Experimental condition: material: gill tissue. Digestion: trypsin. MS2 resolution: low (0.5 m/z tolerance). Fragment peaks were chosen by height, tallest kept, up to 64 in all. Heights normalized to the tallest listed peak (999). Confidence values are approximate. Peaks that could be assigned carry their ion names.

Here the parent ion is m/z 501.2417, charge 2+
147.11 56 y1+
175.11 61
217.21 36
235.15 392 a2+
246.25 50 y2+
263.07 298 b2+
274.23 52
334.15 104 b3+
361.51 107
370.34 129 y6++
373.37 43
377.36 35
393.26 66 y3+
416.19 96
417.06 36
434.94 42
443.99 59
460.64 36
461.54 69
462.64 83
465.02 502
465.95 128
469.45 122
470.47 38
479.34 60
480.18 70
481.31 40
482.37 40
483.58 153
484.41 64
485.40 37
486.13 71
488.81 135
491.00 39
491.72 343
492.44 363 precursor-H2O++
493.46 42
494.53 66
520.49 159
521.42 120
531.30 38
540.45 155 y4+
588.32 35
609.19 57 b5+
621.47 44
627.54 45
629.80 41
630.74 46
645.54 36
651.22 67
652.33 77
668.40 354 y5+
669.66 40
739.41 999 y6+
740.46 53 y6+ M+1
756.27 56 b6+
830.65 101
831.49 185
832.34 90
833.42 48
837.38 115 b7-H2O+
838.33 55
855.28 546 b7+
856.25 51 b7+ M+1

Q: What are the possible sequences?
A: DFAQM[Oxidation]FVK
P(correct): 99%
Other possibilities: n/a

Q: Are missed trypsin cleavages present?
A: No missed sites.

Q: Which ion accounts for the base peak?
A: For m/z 739.41, the assignment is y6+: the last 6 residues (AQMFVK), charge 1+.

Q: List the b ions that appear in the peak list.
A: b2, b3, b5, b6 and b7.